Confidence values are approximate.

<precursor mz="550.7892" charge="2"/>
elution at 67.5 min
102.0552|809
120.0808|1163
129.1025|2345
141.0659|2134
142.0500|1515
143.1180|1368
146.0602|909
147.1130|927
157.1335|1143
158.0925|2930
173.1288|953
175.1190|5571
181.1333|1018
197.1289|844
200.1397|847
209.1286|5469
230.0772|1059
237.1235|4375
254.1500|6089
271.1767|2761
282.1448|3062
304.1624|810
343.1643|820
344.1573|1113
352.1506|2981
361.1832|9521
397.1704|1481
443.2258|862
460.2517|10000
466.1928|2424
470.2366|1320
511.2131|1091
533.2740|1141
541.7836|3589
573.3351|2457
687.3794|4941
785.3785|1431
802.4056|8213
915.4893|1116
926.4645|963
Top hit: [Carbamidomethyl]-QLDNIVGER
Certainty: moderate
Also possible: none close
Peak labels: y1 = 175.1190, y2 = 304.1624, y3 = 361.1832, y4 = 460.2517, y5 = 573.3351, y6 = 687.3794, y7 = 802.4056, y8 = 915.4893, b8 = 926.4645, y3-NH3 = 344.1573, y4-NH3 = 443.2258, y7-NH3 = 785.3785, b2-NH3 = 282.1448, b3-NH3 = 397.1704, b4-NH3 = 511.2131, a1 = 158.0925, a2 = 271.1767, precursor-H2O 2+ = 541.7836, int. DN = 230.0772, int. LDN = 343.1643, imm. E = 102.0552

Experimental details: Sample species: Homo sapiens. Digestion enzyme: trypsin. Mass spectrometer Q Exactive, fragmentation HCD.